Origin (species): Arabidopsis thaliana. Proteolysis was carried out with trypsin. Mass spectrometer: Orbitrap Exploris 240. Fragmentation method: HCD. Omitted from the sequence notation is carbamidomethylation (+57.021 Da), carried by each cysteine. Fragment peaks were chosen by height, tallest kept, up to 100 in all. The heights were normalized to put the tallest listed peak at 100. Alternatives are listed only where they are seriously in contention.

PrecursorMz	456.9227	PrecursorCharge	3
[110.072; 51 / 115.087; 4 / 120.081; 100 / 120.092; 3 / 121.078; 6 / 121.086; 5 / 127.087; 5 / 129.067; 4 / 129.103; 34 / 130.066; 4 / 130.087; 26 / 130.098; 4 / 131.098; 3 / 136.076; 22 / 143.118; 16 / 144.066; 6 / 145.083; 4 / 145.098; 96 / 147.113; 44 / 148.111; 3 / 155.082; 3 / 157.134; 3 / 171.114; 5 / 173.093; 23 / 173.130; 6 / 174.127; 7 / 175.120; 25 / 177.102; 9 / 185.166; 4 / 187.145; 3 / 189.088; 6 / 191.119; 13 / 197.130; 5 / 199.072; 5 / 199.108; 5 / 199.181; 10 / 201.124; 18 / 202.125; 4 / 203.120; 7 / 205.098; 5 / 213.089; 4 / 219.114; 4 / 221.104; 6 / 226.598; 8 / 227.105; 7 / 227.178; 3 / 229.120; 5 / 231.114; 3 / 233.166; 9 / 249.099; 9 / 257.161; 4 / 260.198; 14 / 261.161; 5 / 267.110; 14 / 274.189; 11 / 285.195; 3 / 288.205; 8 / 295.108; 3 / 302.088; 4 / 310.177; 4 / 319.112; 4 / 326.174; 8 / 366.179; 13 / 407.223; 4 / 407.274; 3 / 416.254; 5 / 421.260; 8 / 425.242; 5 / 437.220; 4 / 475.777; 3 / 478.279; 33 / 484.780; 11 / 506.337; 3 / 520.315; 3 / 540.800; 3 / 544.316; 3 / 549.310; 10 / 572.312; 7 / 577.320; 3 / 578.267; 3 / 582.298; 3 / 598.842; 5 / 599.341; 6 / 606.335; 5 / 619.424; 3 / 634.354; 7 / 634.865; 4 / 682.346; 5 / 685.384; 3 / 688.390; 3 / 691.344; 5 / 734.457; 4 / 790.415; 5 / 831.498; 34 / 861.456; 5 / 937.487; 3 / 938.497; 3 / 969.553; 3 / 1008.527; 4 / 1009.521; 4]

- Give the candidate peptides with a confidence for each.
  TAVEHPDIVFLK
Confidence: high, 99%

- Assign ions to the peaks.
  110.072: imm H, 120.081: imm F, 121.086: imm F 13C, 129.103: y1-18, 130.087: y1-17, 143.118: internal-AV-28, 145.098: a2, 147.113: y1, 155.082: b2-18, 171.114: internal-AV, 173.093: b2, 201.124: internal-VE-28, 213.089: internal-PD, 229.120: internal-VE, 233.166: internal-FL-28, 249.099: internal-EH-18, 260.198: y2, 261.161: internal-FL, 267.110: internal-EH, 326.174: internal-PDI, 366.179: internal-VEH, 416.254: y7^2+, 425.242: internal-PDIV, 437.220: internal-AVEH, 475.777: y8-18^2+, 484.780: y8^2+, 506.337: y4, 540.800: y9-17^2+, 549.310: y9^2+, 572.312: internal-PDIVF, 598.842: y10^2+, 599.341: y10^2+ 13C, 619.424: y5, 634.354: y11^2+, 734.457: y6, 831.498: y7

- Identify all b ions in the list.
  b2.

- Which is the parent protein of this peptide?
  Thioredoxin-like 2-2, chloroplastic (At4g29670, Q8LCT3), residues 148 to 159; the same sequence is also encoded elsewhere (other genes: 2).

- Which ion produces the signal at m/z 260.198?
  Peak at m/z 260.198, assigned y2: the last 2 residues (LK), charge 1+.